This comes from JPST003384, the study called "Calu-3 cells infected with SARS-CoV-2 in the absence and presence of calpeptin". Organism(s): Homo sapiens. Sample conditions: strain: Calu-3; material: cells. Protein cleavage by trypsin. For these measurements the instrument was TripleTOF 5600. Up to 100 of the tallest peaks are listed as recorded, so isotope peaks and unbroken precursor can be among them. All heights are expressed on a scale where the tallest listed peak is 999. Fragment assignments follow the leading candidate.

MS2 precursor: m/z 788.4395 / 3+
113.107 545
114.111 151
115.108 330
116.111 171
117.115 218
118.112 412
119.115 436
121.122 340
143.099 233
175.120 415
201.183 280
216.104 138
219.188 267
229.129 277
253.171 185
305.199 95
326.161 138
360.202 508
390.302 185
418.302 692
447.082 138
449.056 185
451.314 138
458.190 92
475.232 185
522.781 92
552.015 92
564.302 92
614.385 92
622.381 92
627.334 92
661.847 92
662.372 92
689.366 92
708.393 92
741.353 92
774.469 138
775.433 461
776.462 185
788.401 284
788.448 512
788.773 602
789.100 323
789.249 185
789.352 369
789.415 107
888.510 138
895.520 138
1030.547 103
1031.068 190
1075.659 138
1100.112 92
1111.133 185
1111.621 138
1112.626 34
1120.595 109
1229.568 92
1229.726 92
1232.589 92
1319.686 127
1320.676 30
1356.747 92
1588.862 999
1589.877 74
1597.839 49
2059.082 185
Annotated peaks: 175.12 [y1+] | 360.20 [y3+] | 475.23 [y4+] | 1120.60 [y10+] | 1319.69 [y12+] | 1588.86 [y14+] | 418.30 [b1+] | 622.38 [b8++] | 895.52 [b13++] | 229.13 [y2-NH3+] | 390.30 [a1+] | 788.45 [precursor+++] | 113.11 [reporter ion] | 114.11 [reporter ion] | 115.11 [reporter ion] | 116.11 [reporter ion] | 117.12 [reporter ion] | 118.11 [reporter ion] | 119.12 [reporter ion] | 121.12 [reporter ion] | 1589.88 [y14+ M+1]
Matches:
1. (+304.21)-IIEDLRAQIFANTVDNAR 90%
PTMs: an iTRAQ 8-plex tag on the N-terminus | Error: +2.3 ppm | Share of listed intensity explained: 49% | Backbone bonds with an ion: 8 of 17 | Source protein: Keratin, type I cytoskeletal 18 (KRT18, P05783) | Position in protein: 132-149 | Organism: Homo sapiens | Precursor neutral mass: 2362.297 Da | Order not shown by the fragments: I2-D4, L5-R6, A7-Q8, I9-T13, N16-A17